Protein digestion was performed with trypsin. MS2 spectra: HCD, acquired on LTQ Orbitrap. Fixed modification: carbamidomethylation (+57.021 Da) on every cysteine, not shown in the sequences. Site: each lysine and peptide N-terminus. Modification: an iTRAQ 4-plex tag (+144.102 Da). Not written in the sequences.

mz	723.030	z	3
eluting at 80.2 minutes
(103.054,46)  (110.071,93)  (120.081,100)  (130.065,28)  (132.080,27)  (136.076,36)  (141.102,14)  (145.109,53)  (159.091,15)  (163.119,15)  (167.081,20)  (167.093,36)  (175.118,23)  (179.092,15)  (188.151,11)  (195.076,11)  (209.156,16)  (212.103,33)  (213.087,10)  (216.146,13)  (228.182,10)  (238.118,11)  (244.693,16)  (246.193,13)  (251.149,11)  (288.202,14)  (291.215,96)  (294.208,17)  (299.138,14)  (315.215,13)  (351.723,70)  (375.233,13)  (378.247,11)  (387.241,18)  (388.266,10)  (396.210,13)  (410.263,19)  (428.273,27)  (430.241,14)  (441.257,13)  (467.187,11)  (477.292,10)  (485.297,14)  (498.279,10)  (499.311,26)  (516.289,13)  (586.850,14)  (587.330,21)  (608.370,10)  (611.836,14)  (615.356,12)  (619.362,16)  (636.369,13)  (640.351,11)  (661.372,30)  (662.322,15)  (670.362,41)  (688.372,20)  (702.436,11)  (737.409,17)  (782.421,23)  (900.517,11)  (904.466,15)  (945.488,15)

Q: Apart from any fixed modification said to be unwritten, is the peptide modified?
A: No, none to report.

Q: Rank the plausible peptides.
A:
1) AVGSGATFSHYYYMILSR (confidence 99%)

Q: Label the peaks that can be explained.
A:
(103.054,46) [unassigned]  (110.071,93) [immonium H]  (120.081,100) [immonium F]  (130.065,28) [unassigned]  (132.080,27) [unassigned]  (136.076,36) [immonium Y]  (141.102,14) [unassigned]  (145.109,53) [tag ion]  (159.091,15) [unassigned]  (163.119,15) [unassigned]  (167.081,20) [unassigned]  (167.093,36) [unassigned]  (175.118,23) [y1]  (179.092,15) [unassigned]  (188.151,11) [a1]  (195.076,11) [unassigned]  (209.156,16) [unassigned]  (212.103,33) [unassigned]  (213.087,10) [unassigned]  (216.146,13) [b1]  (228.182,10) [unassigned]  (238.118,11) [unassigned]  (244.693,16) [unassigned]  (246.193,13) [unassigned]  (251.149,11) [unassigned]  (288.202,14) [unassigned]  (291.215,96) [unassigned]  (294.208,17) [unassigned]  (299.138,14) [unassigned]  (315.215,13) [b2]  (351.723,70) [unassigned]  (375.233,13) [y3]  (378.247,11) [unassigned]  (387.241,18) [unassigned]  (388.266,10) [unassigned]  (396.210,13) [unassigned]  (410.263,19) [unassigned]  (428.273,27) [unassigned]  (430.241,14) [unassigned]  (441.257,13) [b4-H2O]  (467.187,11) [unassigned]  (477.292,10) [unassigned]  (485.297,14) [unassigned]  (498.279,10) [b5-H2O]  (499.311,26) [unassigned]  (516.289,13) [b5]  (586.850,14) [unassigned]  (587.330,21) [b6]  (608.370,10) [unassigned]  (611.836,14) [unassigned]  (615.356,12) [unassigned]  (619.362,16) [y5]  (636.369,13) [unassigned]  (640.351,11) [unassigned]  (661.372,30) [unassigned]  (662.322,15) [unassigned]  (670.362,41) [b7-H2O]  (688.372,20) [b7]  (702.436,11) [unassigned]  (737.409,17) [unassigned]  (782.421,23) [y6]  (900.517,11) [unassigned]  (904.466,15) [b9-H2O]  (945.488,15) [y7]

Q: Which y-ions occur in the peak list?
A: y1, y3, y5, y6 and y7.

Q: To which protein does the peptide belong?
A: Complement C4-A (C4A, P0C0L4), residues 495 to 512 (not unique: other genes encoding it, 1).

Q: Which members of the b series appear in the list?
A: b1, b2, b5, b6 and b7.

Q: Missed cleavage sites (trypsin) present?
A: No.